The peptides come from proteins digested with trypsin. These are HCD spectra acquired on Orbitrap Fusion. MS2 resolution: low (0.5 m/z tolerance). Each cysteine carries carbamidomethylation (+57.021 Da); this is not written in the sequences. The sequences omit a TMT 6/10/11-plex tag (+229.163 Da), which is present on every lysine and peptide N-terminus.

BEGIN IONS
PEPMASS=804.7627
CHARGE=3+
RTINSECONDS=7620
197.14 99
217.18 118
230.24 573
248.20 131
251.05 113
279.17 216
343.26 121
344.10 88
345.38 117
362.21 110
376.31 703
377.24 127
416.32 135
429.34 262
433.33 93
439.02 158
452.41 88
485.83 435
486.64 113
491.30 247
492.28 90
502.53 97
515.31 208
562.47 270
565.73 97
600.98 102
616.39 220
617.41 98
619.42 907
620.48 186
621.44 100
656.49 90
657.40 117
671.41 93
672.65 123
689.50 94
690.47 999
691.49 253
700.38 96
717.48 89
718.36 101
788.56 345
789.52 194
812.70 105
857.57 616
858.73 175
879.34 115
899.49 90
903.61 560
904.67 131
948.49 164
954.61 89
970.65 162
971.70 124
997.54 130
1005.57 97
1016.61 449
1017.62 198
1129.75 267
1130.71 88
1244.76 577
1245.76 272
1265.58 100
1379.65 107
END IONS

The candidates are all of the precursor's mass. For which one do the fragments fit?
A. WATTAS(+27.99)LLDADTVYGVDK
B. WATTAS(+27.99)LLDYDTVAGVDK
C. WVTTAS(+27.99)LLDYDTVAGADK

Option C: WVTTAS(+27.99)LLDYDTVAGADK.

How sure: probable, 90%
Annotation: y1 (376.31) | y2 (491.30) | y3 (562.47) | y4 (619.42) | y5 (690.47) | y6 (789.52) | y8 (1005.57) | b1 (416.32) | b2 (515.31) | b3 (616.39) | b4 (717.48) | b5 (788.56) | b6 (903.61) | b7 (1016.61) | b8 (1129.75) | b9 (1244.76) | b12^2 (812.70) | a4 (689.50) | y1 iso1 (377.24) | y2 iso1 (492.28) | b3 iso1 (617.41) | y4 iso1 (620.48) | y5 iso1 (691.49) | b6 iso1 (904.67) | b7 iso1 (1017.62) | b8 iso1 (1130.71) | b9 iso1 (1245.76)